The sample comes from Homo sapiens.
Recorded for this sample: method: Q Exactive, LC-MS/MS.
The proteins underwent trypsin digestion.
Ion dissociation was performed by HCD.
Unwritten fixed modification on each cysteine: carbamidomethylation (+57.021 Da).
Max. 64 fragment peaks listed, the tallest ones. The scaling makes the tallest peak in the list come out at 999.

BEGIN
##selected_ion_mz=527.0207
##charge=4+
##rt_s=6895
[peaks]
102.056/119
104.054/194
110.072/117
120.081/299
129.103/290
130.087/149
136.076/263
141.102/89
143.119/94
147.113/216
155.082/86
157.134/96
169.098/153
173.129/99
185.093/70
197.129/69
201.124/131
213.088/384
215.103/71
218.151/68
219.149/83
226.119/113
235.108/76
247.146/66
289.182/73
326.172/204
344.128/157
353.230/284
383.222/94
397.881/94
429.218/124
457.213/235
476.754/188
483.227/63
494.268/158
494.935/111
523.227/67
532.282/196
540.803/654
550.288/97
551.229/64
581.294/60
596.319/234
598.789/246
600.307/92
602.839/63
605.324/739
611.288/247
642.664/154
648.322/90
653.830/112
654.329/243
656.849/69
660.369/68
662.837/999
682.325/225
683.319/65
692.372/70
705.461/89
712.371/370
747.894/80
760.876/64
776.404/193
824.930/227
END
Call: MPDLPGAVDEPYDRRFVK
How sure: 99%
Mods: none
Chemical formula: C94H145N25O28S
Monoisotopic mass: 2104.0412 Da
Precursor mass error: +5.9 ppm
Explained intensity: 71%
Backbone bonds with an ion: 11 of 17
Protein: Kynurenine--oxoglutarate transaminase 1 (KYAT1, Q16773)
Protein positions: 351-368
Precursor neutral mass: 2104.054 Da
Identified fragments:
* 662.837 = y10++
* 605.324 = y9++
* 540.803 = y8++
* 213.088 = PD internal
* 712.371 = y11++
* 120.081 = immonium F
* 129.103 = y1-H2O+
* 353.230 = y5++
* 136.076 = immonium Y
* 611.288 = b6+
* 654.329 = y10-NH3++
* 457.213 = b4+
* 596.319 = y9-H2O++
* 824.930 = y14++
* 682.325 = b7+
* 147.113 = y1+
* 326.172 = PDL internal
* 104.054 = immonium M
* 776.404 = y13++
* 344.128 = b3+
* 130.087 = y1-NH3+
* 429.218 = a4+
* 102.056 = immonium E
* 226.119 = PGA internal
* 653.830 = y10-H2O++
* 550.288 = y14+++
* 155.082 = PG internal
* 219.149 = FV-CO internal
* 747.894 = y12++
* 215.103 = VD internal
* 185.093 = PD-CO internal
* 197.129 = y3++
* 247.146 = FV internal